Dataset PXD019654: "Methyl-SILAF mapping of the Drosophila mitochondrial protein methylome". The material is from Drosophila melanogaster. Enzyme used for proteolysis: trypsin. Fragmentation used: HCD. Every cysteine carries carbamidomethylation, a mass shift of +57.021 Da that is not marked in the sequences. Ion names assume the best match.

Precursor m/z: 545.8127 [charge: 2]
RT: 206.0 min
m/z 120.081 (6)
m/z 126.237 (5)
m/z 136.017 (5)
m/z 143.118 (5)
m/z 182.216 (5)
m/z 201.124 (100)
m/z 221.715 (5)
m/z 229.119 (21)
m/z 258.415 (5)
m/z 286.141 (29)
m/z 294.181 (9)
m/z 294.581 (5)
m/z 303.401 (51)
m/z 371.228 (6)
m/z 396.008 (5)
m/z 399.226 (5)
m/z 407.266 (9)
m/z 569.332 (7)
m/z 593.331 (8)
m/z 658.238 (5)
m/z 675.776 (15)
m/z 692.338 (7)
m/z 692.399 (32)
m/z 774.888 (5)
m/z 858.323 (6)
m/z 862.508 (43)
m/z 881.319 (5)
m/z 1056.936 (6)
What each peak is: y2 +FK = 294.181; y3 +L = 407.266; y5 +AD = 593.331; y6 +V = 692.399; y8 +GI = 862.508; b2 +DI = 229.119; b3 +G = 286.141; b4 +I = 399.226; b6 +VA = 569.332; a2 = 201.124; a4 = 371.228; F immonium = 120.081
Proposed sequence: DIGIVADLFK
Confidence: secure
Chemical formula: C51H83N11O15 | Error: +3.5 ppm | Species: Drosophila melanogaster | Order not shown by the fragments: D1-I2, F9-K10